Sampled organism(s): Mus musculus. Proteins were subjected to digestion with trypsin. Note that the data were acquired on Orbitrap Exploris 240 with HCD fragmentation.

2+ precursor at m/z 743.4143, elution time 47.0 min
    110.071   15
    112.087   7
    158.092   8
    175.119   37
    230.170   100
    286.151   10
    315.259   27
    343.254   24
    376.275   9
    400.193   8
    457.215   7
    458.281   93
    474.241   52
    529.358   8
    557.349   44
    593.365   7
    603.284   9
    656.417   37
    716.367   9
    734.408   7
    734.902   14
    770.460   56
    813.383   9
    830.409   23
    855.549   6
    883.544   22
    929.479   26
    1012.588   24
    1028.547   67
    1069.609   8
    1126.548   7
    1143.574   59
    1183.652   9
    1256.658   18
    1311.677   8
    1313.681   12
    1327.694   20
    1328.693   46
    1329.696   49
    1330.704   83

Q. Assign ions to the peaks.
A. y(1) at 175.12, y(4) at 474.24, y(5) at 603.28, y(6) at 716.37, y(7) at 830.41, y(8) at 929.48, y(9) at 1028.55, y(10) at 1143.57, b(1) at 343.25, b(2) at 458.28, b(3) at 557.35, b(4) at 656.42, b(5) at 770.46, b(6) at 883.54, b(7) at 1012.59, b(8) at 1069.61, b(9) at 1183.65, y(1)-17 at 158.09, y(2)-17 at 286.15, y(3)-17 at 400.19, y(4)-17 at 457.22, y(7)-17 at 813.38, y(10)-17 at 1126.55, a(1) at 315.26, a(3) at 529.36, a(6) at 855.55, prec-18(2+) at 734.41, prec-17(2+) at 734.90, immonium R-17 at 112.09, intact tag at 230.17

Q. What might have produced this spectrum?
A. [TMT6plex]-IDVVNLEGNQR, 99%

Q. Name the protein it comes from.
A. Low-density lipoprotein receptor-related protein 2 (Lrp2, A2ARV4), residues 490 to 500.

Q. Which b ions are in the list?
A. b1, b2, b3, b4, b5, b6, b7, b8 and b9.

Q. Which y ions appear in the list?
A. y1, y4, y5, y6, y7, y8, y9 and y10.